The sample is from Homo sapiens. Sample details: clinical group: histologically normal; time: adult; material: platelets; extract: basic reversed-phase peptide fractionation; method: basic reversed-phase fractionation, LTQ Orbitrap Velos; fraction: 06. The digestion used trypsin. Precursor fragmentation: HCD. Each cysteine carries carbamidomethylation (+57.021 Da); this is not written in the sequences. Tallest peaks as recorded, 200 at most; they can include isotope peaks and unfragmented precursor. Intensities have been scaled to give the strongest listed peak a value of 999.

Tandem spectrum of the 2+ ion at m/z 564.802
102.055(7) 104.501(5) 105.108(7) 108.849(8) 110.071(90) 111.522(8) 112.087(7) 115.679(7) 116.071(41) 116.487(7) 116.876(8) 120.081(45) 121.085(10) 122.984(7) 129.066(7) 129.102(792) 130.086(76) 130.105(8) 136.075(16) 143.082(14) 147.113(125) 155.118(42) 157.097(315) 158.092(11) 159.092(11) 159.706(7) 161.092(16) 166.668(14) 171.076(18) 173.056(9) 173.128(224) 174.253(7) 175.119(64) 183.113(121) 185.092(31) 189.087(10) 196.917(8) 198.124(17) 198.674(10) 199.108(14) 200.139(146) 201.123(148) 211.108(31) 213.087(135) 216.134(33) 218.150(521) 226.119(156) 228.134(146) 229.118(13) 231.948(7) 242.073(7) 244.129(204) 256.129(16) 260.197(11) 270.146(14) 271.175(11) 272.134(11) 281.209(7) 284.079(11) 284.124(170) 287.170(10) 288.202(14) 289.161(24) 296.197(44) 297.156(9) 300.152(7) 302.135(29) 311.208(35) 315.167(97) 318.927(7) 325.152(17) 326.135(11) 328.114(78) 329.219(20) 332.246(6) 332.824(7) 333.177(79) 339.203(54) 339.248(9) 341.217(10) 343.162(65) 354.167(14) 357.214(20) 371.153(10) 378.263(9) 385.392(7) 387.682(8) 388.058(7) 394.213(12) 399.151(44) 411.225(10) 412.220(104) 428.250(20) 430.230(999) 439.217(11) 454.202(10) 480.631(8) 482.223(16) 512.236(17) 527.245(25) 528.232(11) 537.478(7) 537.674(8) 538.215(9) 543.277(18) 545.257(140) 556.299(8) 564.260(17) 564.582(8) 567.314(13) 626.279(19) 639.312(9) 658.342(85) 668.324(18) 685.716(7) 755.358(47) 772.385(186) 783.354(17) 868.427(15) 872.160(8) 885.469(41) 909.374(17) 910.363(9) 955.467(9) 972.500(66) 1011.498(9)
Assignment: [Carbamyl]-LSLNIDPDAK [confident, 99%]
Elemental formula: C48H81N13O18 | Calculated mass: 1127.5823 Da | Intensity explained: 77% | From protein: Endoplasmin (HSP90B1, P14625) | Organism: Homo sapiens | Order not fixed by the main ion series: none
Fragment matches: 129.102 (a1), 130.086 (y1-NH3), 130.105 (a1 iso1), 147.113 (y1), 157.097 (b1), 185.092 (int. DP-CO), 200.139 (y2-H2O), 201.123 (y2-NH3), 213.087 (int. DP), 216.134 (a2), 218.150 (y2), 226.119 (b2-H2O), 228.134 (int. LN), 229.118 (int. ID), 244.129 (b2), 284.124 (int. PDA), 315.167 (y3-H2O), 328.114 (int. DPD), 329.219 (a3), 333.177 (y3), 339.203 (b3-H2O), 341.217 (int. LNI), 343.162 (int. NID), 357.214 (b3), 399.151 (int. DPDA), 412.220 (y4-H2O), 428.250 (int. SLNI), 430.230 (y4), 527.245 (y5-H2O), 528.232 (y5-NH3), 545.257 (y5), 567.314 (b5-NH3), 658.342 (y6), 755.358 (y7-NH3), 772.385 (y7), 885.469 (y8), 955.467 (y9-NH3), 972.500 (y9)